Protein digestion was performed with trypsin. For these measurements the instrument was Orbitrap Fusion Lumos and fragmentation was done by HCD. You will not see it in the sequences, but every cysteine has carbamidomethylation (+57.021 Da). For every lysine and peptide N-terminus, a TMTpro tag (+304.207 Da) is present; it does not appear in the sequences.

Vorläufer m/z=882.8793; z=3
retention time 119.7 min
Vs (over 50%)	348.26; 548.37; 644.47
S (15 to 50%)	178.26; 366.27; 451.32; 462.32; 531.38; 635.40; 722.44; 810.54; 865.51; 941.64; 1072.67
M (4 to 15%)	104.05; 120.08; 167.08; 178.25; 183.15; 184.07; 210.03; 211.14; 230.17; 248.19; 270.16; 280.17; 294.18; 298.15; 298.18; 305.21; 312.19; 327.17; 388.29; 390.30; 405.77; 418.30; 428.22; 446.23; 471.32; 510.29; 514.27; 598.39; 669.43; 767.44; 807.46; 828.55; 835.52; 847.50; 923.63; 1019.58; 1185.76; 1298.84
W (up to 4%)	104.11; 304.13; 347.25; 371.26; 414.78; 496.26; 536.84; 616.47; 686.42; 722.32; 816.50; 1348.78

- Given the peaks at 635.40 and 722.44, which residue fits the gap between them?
  Delta = 87.04; match: serine (S) (residue mass 87.03).

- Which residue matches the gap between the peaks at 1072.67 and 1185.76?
  The gap amounts to 113.09; the matching residue is leucine or isoleucine (L/I) at residue mass 113.08.

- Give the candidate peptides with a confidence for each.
  IILPSLMLLPLTW(ox)LSSPK (good, 90%) / IILPSLMLLP(ox)LTWLSSPK (speculative, 5%)

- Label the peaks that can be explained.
  y1 451.32, y2 548.37, y3 635.40, y4 722.44, y5 835.52, y9 1348.78, b1 418.30, b2 531.38, b3 644.47, b5 828.55, b6 941.64, b7 1072.67, b8 1185.76, b9 1298.84, y6-H2O 1019.58, y6-H2O++ 510.29, b5-H2O 810.54, b6-H2O 923.63, a1 390.30, a3 616.47, internal LP-CO 183.15, internal LP 211.14, internal LPS-H2O 280.17, internal PLT-H2O 294.18, internal LPS 298.18, internal TW(ox) 304.13, internal PLT 312.19, internal PLTW(ox) 514.27, imm. M 104.05, tag ion 305.21

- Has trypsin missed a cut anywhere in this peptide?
  No.